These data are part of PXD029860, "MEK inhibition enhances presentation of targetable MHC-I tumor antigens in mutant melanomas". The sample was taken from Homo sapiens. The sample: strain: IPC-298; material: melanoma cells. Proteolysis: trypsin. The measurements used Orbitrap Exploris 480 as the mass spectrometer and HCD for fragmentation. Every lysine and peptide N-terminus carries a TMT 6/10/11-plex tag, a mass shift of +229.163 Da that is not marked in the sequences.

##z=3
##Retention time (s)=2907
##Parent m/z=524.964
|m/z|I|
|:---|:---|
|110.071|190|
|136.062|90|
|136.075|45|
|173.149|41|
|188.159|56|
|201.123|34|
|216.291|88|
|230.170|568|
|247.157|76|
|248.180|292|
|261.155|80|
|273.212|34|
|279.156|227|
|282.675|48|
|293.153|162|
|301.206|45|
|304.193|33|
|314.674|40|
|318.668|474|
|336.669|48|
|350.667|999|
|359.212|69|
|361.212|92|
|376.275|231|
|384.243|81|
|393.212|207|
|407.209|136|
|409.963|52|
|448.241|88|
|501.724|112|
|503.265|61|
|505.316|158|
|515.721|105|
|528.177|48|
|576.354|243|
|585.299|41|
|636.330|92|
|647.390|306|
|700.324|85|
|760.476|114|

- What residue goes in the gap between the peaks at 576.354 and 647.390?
  The match is alanine (A): gap 71.036, residue mass 71.037.

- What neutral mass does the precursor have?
  A neutral mass of 1571.870 Da follows from (m/z − 1.00728) × 3.

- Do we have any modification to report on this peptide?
  Yes. Mods: oxidation on M2.

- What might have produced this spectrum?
  #1 AM[Oxidation]HDIIAAEK	0.99

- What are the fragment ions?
  110.071  imm H
230.170  intact tag
273.212  a1
293.153  b3 2+
301.206  b1
350.667  b4 2+
376.275  y1
384.243  b2-CH4SO
407.209  b5 2+
448.241  b2
505.316  y2
576.354  y3
585.299  b3
636.330  b4-CH4SO
647.390  y4
700.324  b4
760.476  y5

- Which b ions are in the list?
  b1, b2, b3, b4 and b5.

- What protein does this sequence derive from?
  DNA-dependent protein kinase catalytic subunit (PRKDC, P78527), residues 1302 to 1311.